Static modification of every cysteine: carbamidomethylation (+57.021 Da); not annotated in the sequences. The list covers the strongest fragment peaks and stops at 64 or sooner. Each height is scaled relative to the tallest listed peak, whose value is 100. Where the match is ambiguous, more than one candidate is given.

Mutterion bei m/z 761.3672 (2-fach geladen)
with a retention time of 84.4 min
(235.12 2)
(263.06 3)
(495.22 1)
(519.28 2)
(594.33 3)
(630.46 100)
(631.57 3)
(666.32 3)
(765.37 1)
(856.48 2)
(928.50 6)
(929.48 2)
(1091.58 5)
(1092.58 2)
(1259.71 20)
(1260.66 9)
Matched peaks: y5 = 519.28, y6 +F = 666.32, y7 +V = 765.37, y8 +Y = 928.50, y9 +Y = 1091.58, y11 +PA = 1259.71, y11^2+ = 630.46, b2 +YV = 263.06, b5 +PAY = 594.33, b7 +YV = 856.48, a2 = 235.12, y8 13C = 929.48, y9 13C = 1092.58, y11 13C = 1260.66
Peptide: YVPAYYVFDAEGK, probability 99%
Mods: none; Calculated mass: 1520.7187 Da; Error: +0.7 ppm; Intensity explained: 97%; Bonds covered: 6 of 12; Precursor neutral mass: 1520.720 Da; Order taken from the database: Y1-V2, P3-A4, D9-K13

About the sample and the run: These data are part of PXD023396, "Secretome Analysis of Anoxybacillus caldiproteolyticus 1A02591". Sample species: Thermaerobacillus caldiproteolyticus. Culture supernatant after 12 h at 55°C in casein medium; proteins precipitated with TCA/acetone, denatured in guanidine-HCl, reduced, alkylated, trypsin digested, ZipTip C18 desalted; LC-MS/MS on LTQ Orbitrap Elite. The sample: strain: 1A02591; material: culture supernatant (secretome); medium: casein medium (0.3% casein, 0.2% yeast extract, artificial seawater, pH 7.5); time: 12 h growth at 55°C; extract: TCA/acetone precipitated proteins, trypsin digest; genome: JAEILW000000000. Proteins were proteolysed with trypsin. Tandem mass spectra were obtained on LTQ Orbitrap Elite by means of CID fragmentation. Fragment tolerance: 0.5 m/z.